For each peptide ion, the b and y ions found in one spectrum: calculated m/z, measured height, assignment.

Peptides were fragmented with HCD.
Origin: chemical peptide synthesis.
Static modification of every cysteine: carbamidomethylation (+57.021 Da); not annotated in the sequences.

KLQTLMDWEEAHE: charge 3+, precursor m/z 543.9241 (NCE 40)
148.060 29 y1
242.186 10 b2
285.119 100 y2
356.156 41 y3
370.245 19 b3
471.293 23 b4
485.199 33 y4
584.377 39 b5
614.242 38 y5
673.326 3 b11^2
715.417 6 b6
800.321 14 y6
830.444 22 b7
915.348 11 y7
1016.523 3 b8
1046.388 3 y8

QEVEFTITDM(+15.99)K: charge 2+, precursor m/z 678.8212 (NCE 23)
147.113 6 y1
258.108 57 b2
294.148 42 y2
312.157 17 y5^2
357.177 27 b3
409.175 22 y3
436.215 5 y7^2
486.219 10 b4
500.736 7 y8^2
510.223 87 y4
550.271 15 y9^2
614.792 2 y10^2
623.307 53 y5
633.288 8 b5
724.355 100 y6
734.336 4 b6
847.420 2 b7
871.423 96 y7
1000.466 71 y8
1063.494 5 b9
1099.534 63 y9
1228.577 6 y10

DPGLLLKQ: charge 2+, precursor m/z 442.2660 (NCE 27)
147.076 60 y1
213.087 45 b2
251.173 1 y4^2
270.108 71 b3
275.171 56 y2
307.715 1 y5^2
336.226 2 y6^2
369.231 1 b7^2
383.193 44 b4
384.753 100 y7^2
388.255 51 y3
496.277 33 b5
501.340 74 y4
609.361 26 b6
614.424 16 y5
671.445 47 y6
737.456 5 b7
768.498 1 y7

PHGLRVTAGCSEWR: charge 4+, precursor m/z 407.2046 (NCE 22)
175.119 11 y1
181.103 1 y2^2
235.119 14 b2
289.140 6 y4^2
297.172 3 b9^3
350.515 1 b10^3
361.198 100 y2
369.155 2 y5^2
381.224 8 b7^2
416.743 20 b8^2
422.540 1 b12^3
445.254 74 b9^2
490.241 37 y3
510.253 3 y13^3
525.269 41 b10^2
568.785 17 b11^2
577.273 52 y4
633.306 2 b12^2
737.304 1 y5
761.442 1 b7
889.500 2 b9

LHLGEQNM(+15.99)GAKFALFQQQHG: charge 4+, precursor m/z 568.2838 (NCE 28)
213.098 57 y2
251.150 100 b2
299.141 18 y5^2
341.157 18 y3
364.234 42 b3
372.675 29 y6^2
421.256 10 b4
469.215 53 y4
470.221 25 b8^2
550.298 61 b5
597.274 82 y5
598.298 49 b11^2
601.307 8 b16^3
637.836 8 y11^2
666.346 43 y12^2
671.832 35 b12^2
678.357 47 b6
707.351 73 b13^2
739.864 24 y13^2
744.342 77 y6
763.893 60 b14^2
792.400 36 b7
796.886 20 y14^2
837.427 15 b15^2
857.426 9 y7
1067.494 32 b10

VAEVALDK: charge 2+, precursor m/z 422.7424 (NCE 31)
147.113 21 y1
171.113 87 b2
223.634 1 y4^2
262.140 69 y2
273.168 1 y5^2
300.155 82 b3
373.208 1 y7^2
375.224 49 y3
399.224 10 b4
446.261 72 y4
470.261 1 b5
545.329 50 y5
674.372 87 y6
745.409 100 y7

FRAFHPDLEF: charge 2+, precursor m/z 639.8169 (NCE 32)
166.086 11 y1
304.177 2 b2
330.174 7 b5^2
375.214 3 b3
436.214 100 b7^2
492.756 21 b8^2
522.282 7 b4
557.277 33 b9^2
566.283 2 y9^2
620.293 12 y5
659.341 68 b5
871.421 16 b7
975.457 4 y8
984.505 2 b8
1113.548 2 b9

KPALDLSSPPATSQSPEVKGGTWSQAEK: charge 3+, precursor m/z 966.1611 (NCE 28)
147.113 41 y1
226.155 39 b2
276.155 32 y2
297.192 17 b3
347.193 39 y3
410.276 34 b4
455.256 12 b9^2
475.251 13 y4
525.303 39 b5
539.301 12 b11^2
546.278 23 y10^2
562.283 35 y5
589.824 15 b12^2
595.812 24 y11^2
638.387 35 b6
708.859 60 y13^2
725.419 33 b7
740.886 21 b15^2
748.362 18 y6
752.376 27 y14^2
812.451 100 b8
816.405 13 y15^2
849.410 11 y7
853.933 6 b17^2
859.921 6 y16^2
906.432 21 y8
909.504 12 b9
910.445 15 y17^2
963.453 100 y9
994.490 22 y19^2
996.026 6 b20^2
1024.537 5 b21^2
1043.016 88 y20^2
1077.594 31 b11
1086.532 11 y21^2
1091.548 59 y10
1130.048 7 y22^2
1178.642 26 b12
1186.590 7 y23^2
1190.616 18 y11
1244.104 10 y24^2
1265.674 14 b13
1319.659 8 y12
1375.685 8 b27^2
1393.732 10 b14
1416.712 66 y13
1503.744 23 y14
1718.834 7 y16

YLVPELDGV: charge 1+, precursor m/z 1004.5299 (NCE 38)
118.086 9 y1
175.108 31 y2
277.155 100 b2
290.135 25 y3
403.219 15 y4
629.314 47 y6

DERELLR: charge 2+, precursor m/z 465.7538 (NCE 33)
175.119 18 y1
245.077 3 b2
265.614 1 b4^2
288.203 4 y2
322.156 1 b5^2
343.719 14 y5^2
401.178 2 b3
401.287 5 y3
408.240 100 y6^2
530.221 3 b4
530.330 8 y4
643.305 7 b5
686.431 1 y5
756.389 7 b6

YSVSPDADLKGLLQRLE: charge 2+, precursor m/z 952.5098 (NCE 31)
148.060 1 y1
251.103 54 b2
261.145 1 y2
350.171 14 b3
417.246 15 y3
437.203 27 b4
478.798 3 y8^2
535.340 6 y9^2
545.304 21 y4
592.854 2 y10^2
628.372 18 y11^2
649.283 4 b6
658.388 31 y5
685.886 7 y12^2
720.320 2 b7
734.412 98 y13^2
771.472 12 y6
777.928 76 y14^2
822.441 6 b15^2
827.462 18 y15^2
828.494 100 y7
835.347 6 b8
870.978 16 y16^2
878.983 4 b16^2
948.431 2 b9
956.589 40 y8
1069.673 41 y9
1076.526 2 b10
1133.547 2 b11
1184.700 20 y10
1246.631 3 b12
1255.737 21 y11
1359.715 1 b13
1370.764 10 y12
1467.817 66 y13
1487.774 1 b14
1554.849 19 y14
1653.917 3 y15
1740.949 1 y16